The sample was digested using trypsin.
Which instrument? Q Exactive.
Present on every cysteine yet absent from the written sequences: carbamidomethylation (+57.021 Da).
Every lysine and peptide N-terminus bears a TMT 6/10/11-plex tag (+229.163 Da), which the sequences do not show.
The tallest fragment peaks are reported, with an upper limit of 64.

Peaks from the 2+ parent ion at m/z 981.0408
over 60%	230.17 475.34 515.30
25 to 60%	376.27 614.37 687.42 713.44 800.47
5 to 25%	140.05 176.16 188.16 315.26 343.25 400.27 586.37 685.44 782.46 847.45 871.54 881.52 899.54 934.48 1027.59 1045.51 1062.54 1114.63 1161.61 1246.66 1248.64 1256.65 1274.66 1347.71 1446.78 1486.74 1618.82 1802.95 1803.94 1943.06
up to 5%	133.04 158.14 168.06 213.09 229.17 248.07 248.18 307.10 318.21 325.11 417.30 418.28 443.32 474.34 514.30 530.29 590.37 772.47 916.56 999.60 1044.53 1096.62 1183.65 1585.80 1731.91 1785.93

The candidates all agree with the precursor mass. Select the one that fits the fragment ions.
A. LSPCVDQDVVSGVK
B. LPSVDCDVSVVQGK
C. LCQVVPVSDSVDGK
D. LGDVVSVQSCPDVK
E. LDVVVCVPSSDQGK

Option D: LGDVVSVQSCPDVK.

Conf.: secure
Fragment annotation:
133.04: Imm-C(cam)
213.09: int PD
230.17: tag ion
248.07: int SC
315.26: a1
343.25: b1
376.27: y1
400.27: b2
475.34: y2
515.30: b3
586.37: a4
590.37: y3
614.37: b4
685.44: a5
687.42: y4
713.44: b5
772.47: a6
782.46: b6-H2O
800.47: b6
847.45: y5
871.54: a7
881.52: b7-H2O
899.54: b7
934.48: y6
999.60: a8
1027.59: b8
1044.53: y7-H2O
1045.51: y7-NH3
1062.54: y7
1096.62: b9-H2O
1114.63: b9
1161.61: y8
1246.66: a10
1248.64: y9
1256.65: b10-H2O
1274.66: b10
1347.71: y10
1446.78: y11
1486.74: b12
1585.80: b13
1618.82: y13